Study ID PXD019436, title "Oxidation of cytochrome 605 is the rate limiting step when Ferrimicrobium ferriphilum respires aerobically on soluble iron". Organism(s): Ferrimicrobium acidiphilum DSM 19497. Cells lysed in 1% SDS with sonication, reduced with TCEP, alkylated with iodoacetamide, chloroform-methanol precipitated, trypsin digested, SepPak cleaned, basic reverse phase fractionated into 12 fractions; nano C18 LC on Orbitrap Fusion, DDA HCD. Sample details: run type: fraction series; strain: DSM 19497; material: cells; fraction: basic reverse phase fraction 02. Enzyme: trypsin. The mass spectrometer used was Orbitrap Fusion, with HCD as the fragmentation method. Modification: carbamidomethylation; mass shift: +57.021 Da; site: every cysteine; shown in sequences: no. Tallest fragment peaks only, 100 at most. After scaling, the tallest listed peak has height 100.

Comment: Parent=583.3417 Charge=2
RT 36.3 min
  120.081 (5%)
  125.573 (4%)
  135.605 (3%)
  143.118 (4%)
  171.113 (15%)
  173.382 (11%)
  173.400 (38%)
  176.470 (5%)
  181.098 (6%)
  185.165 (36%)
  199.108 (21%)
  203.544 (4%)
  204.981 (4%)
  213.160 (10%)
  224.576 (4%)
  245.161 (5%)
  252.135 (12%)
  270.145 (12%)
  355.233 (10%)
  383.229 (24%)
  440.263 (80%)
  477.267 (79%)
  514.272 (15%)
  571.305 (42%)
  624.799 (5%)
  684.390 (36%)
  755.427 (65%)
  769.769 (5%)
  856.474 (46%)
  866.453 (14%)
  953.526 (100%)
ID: VIPTALMPAPR
Chance of being right: 99%
PTMs: none
Theoretical neutral mass: 1164.6689 Da
Bonds covered: 6 of 10
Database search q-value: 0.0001
Species: Ferrimicrobium acidiphilum
Measured neutral mass: 1164.669 Da
Identified fragments: 171.113 (int PT-CO) | 181.098 (int PT-H2O) | 185.165 (a2) | 199.108 (int PT) | 213.160 (b2) | 252.135 (int PTA-H2O) | 270.145 (int PTA) | 383.229 (int IPTA) | 440.263 (y4) | 477.267 (y9^2) | 514.272 (int PTALM) | 571.305 (y5) | 684.390 (y6) | 755.427 (y7) | 856.474 (y8) | 953.526 (y9)